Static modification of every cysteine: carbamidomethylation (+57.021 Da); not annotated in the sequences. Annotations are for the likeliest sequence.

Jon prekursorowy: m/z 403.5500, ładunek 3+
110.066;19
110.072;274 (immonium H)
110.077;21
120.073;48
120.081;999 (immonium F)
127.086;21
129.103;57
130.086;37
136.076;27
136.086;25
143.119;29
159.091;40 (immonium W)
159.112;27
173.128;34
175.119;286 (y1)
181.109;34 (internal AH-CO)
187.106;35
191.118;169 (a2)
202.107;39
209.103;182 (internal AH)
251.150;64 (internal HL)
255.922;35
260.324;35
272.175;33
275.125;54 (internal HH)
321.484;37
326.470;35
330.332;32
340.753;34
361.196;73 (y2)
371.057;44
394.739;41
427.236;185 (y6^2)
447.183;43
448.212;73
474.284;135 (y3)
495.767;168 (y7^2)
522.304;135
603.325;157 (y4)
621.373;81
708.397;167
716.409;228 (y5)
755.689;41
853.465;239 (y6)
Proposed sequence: FAHHLELWR (0.99)
Molecular formula: C58H81N17O12; Calculated monoisotopic mass: 1207.6251 Da; Backbone bonds with an ion: 7 of 8; Protein match: U3 small nucleolar RNA-associated protein 4 homolog (UTP4, Q969X6); Measured neutral mass: 1207.628 Da

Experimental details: The sample analysed here came from Homo sapiens. Fragmentation type: HCD.